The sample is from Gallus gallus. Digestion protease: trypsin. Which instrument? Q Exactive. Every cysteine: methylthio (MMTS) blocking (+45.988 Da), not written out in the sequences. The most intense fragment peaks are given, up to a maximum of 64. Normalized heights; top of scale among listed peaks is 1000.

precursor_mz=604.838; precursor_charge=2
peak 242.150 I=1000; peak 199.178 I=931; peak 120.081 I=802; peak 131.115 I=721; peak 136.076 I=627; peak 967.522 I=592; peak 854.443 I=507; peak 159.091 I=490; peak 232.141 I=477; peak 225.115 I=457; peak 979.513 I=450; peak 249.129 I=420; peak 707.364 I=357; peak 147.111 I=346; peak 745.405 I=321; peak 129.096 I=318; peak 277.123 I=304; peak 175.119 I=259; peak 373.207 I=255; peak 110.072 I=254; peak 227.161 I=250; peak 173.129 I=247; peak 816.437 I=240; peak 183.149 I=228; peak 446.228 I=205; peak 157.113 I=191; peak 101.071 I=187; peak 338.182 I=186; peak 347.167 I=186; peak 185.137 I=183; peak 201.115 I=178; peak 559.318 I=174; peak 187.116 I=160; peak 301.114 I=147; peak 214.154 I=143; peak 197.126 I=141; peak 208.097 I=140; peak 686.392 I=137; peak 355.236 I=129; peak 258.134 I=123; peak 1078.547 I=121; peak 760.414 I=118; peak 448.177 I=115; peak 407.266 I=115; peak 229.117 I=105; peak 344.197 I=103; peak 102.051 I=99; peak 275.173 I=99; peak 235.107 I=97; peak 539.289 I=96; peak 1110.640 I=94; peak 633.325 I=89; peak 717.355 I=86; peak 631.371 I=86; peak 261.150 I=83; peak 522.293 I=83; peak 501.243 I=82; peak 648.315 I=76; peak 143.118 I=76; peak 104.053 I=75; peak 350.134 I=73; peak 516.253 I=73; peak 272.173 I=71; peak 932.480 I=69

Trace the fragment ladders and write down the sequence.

The precursor sits at m/z 604.838 with charge 2+, so the neutral mass is 1207.661 Da.

y-ion series, C-terminus onward, starting at 19.018 (water plus a proton):
y1 147.111: +128.093 = K
y3 407.266: +260.155 = a gap consistent with F + L/I
y4 522.293: +115.027 = D
y6 707.364: +185.071 = a gap consistent with A + N, or G + Q
y7 854.443: +147.079 = F
y8 967.522: +113.079 = L/I
What remains between the final y ion and the whole peptide (MH+)? 241.15 = a gap consistent with L/I + Q

b ladder as read from the N-terminus, with a proton (1.007) as the base:
b2 242.150: +241.143 = a gap consistent with L/I + Q
b3 355.236: +113.086 = L/I
b5 559.318: +204.082 = a gap consistent with F + G

Given the precursor mass, the b ion at 559.318 and the y ion at 707.364 break bonds that are 57.01 apart: G
Given the precursor mass, the b ion at 559.318 and the y ion at 522.293 break bonds that are 128.06 apart: Q

Together the steps give [241.143 Da]LFGQD[260.155 Da]K, with each open stretch written as its mass. L is written for L/I.

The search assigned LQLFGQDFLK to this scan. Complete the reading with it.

LQ weighs 241.143, for the gap of 241.143.
FL weighs 260.152, for the gap of 260.155.
Whole peptide: calculated 1207.660 Da, measured 1207.661.

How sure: almost certain
Annotated peaks: 101.071 imm. Q, 120.081 imm. F, 147.111 y1, 214.154 a2, 242.150 b2, 301.114 int GQD, 355.236 b3, 407.266 y3, 522.293 y4, 539.289 y9-H2O²⁺, 559.318 b5, 633.325 y5-NH3, 707.364 y6, 854.443 y7, 967.522 y8, 1078.547 y9-NH3